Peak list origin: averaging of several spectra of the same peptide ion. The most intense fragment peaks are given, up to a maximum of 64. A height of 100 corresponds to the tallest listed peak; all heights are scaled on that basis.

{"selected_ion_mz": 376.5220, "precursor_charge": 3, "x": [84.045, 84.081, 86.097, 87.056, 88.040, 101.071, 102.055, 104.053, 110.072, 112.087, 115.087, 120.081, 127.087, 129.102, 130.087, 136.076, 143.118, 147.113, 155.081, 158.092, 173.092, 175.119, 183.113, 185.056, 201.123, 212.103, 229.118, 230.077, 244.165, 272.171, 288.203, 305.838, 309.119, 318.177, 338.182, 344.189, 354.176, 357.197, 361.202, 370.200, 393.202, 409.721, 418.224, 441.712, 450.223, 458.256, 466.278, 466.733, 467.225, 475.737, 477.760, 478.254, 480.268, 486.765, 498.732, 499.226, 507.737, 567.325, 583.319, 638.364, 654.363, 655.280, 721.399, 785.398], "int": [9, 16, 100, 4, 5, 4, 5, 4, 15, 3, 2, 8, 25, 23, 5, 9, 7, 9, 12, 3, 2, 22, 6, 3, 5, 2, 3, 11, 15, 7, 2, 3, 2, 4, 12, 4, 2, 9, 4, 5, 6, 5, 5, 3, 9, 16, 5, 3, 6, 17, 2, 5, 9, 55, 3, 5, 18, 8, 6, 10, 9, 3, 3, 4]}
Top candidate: LDNM[Oxidation]ATKYR
Posterior probability: 0.99
PTMs: oxidation on M4 | Share of listed intensity explained: 47% | Backbone bonds with an ion: 8 of 8 | Order taken from the database: none
Peak annotations: 84.081 imm. K-17; 86.097 imm. L/I; 87.056 imm. N; 88.040 imm. D; 104.053 imm. M; 112.087 imm. R-17; 136.076 imm. Y; 158.092 y1-17; 175.119 y1; 201.123 a2; 229.118 b2; 338.182 y2; 361.202 y6-64^2; 393.202 y6^2; 418.224 y7-64^2; 441.712 y7-17^2; 450.223 y7^2; 466.278 y3; 475.737 y8-64^2; 498.732 y8-18^2; 499.226 y8-17^2; 507.737 y8^2; 567.325 y4; 638.364 y5; 721.399 y6-64; 785.398 y6

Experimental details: The origin of the sample is Escherichia coli. MS2 fragmentation method: HCD.